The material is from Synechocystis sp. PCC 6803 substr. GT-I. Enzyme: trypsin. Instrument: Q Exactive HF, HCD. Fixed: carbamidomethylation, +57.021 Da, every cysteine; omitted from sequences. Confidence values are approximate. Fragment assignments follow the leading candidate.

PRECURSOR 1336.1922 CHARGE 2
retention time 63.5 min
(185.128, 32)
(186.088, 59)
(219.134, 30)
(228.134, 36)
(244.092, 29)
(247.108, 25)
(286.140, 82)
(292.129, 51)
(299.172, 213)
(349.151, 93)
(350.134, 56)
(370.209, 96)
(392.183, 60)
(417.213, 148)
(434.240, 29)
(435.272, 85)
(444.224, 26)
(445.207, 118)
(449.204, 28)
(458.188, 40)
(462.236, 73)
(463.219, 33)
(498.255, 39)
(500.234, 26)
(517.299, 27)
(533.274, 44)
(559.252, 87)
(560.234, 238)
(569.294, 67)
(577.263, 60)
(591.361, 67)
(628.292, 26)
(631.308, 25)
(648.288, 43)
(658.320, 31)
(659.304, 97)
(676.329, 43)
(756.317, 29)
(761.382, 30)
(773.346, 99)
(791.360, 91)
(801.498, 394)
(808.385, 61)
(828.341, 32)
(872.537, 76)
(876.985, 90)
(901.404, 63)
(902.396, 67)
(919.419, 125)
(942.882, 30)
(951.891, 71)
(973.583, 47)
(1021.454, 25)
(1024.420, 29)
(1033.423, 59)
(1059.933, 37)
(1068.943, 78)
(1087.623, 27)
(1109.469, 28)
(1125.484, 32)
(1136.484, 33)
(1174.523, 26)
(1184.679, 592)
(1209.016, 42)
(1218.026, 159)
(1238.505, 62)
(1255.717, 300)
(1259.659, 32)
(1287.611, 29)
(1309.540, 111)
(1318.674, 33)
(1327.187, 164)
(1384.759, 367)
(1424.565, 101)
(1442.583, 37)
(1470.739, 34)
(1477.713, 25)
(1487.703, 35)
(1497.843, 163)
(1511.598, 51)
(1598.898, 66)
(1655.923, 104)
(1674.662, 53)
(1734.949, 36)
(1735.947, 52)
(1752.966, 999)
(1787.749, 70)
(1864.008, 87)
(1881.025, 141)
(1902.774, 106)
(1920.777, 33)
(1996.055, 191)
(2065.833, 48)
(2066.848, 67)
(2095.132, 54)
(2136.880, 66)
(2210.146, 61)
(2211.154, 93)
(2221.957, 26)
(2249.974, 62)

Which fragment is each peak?
435.272 [y3 +FLR], 591.361 [y5 +GV], 801.498 [y7 +PL], 872.537 [y8 +A], 973.583 [y9 +T], 1087.623 [y10 +N], 1184.679 [y11 +P], 1255.717 [y12 +A], 1384.759 [y13 +E], 1497.843 [y14 +I], 1598.898 [y15 +T], 1655.923 [y16 +G], 1752.966 [y17 +P], 876.985 [y17 2+], 1881.025 [y18 +Q], 1996.055 [y19 +D], 2095.132 [y20 +V], 2210.146 [y21 +D], 292.129 [b2 +QY], 349.151 [b3 +G], 462.236 [b4 +I], 577.263 [b5 +D], 676.329 [b6 +V], 791.360 [b7 +D], 919.419 [b8 +Q], 1287.611 [b12], 1487.703 [b14 +EA], 1734.949 [y17-H2O], 1735.947 [y17-NH3], 1864.008 [y18-NH3], 444.224 [b4-H2O], 445.207 [b4-NH3], 559.252 [b5-H2O], 560.234 [b5-NH3], 658.320 [b6-H2O], 659.304 [b6-NH3], 773.346 [b7-H2O], 901.404 [b8-H2O], 902.396 [b8-NH3], 434.240 [a4], 1327.187 [p-H2O 2+], 244.092 [internal-DQ], 286.140 [internal-GID], 449.204 [internal-YGID], 458.188 [internal-DVDQ], 498.255 [internal-PGTIE], 569.294 [internal-PGTIEA], 2211.154 [y21 13C]

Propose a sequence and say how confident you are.
- QYGIDVDQPGTIEAPNTAPLGVFLR: secure, 99%

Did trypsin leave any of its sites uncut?
None were missed.